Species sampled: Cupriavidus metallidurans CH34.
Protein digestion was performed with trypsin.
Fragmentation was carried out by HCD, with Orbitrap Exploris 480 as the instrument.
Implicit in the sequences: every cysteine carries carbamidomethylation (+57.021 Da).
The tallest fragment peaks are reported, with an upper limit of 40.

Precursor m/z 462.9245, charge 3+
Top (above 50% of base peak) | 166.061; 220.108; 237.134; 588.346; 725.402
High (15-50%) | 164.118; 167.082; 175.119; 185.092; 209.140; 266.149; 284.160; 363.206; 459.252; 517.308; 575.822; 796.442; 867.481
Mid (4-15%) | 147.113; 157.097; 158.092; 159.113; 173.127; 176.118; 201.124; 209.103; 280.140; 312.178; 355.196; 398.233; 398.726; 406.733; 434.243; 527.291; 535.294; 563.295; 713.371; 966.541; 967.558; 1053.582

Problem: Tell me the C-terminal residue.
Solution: That is arginine (R).

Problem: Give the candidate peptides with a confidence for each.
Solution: VHPSVAAHASLAAR (99%)

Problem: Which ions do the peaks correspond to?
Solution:
157.097: internal PS-CO
158.092: y1-NH3+
167.082: internal PS-H2O
173.127: internal SL-CO
175.119: y1+
185.092: internal PS
201.124: internal SL
209.103: internal AH
209.140: a2+
237.134: b2+
266.149: internal PSV-H2O
280.140: internal AAH
284.160: internal PSV
355.196: internal PSVA
363.206: y7++
398.726: y8++
434.243: y9++
517.308: y5+
527.291: y11++
563.295: internal PSVAAH
575.822: y12++
588.346: y6+
725.402: y7+
796.442: y8+
867.481: y9+
966.541: y10+
1053.582: y11+

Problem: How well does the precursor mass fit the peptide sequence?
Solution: Calculation gives m/z 462.9249, hence an error of -0.8 ppm.

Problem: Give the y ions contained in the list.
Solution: y1, y5, y6, y7, y8, y9, y10, y11 and y12.